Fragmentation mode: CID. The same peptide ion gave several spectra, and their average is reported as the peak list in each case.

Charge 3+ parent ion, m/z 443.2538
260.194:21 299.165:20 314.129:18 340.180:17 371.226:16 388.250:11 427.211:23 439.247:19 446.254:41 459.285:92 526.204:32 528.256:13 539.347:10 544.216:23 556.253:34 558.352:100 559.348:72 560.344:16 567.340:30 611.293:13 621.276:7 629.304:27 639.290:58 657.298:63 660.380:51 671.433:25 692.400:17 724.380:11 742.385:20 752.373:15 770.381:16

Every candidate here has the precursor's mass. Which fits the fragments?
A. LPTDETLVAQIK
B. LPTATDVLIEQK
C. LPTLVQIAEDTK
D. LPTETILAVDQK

Select A (LPTDETLVAQIK). Ion matches (b and y): 9 for A, 0 for B, 0 for C and 0 for D.

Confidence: 99%
Fragment assignments: 260.194 y2; 299.165 VAQ internal; 314.129 PTD internal; 371.226 y3-NH3; 388.250 y3; 427.211 b4; 459.285 y4; 528.256 a5; 544.216 PTDET internal; 556.253 b5; 558.352 y5; 559.348 y5 isotope; 560.344 y5 2nd isotope; 629.304 a6; 639.290 b6-H2O; 657.298 b6; 671.433 y6; 742.385 a7; 752.373 b7-H2O; 770.381 b7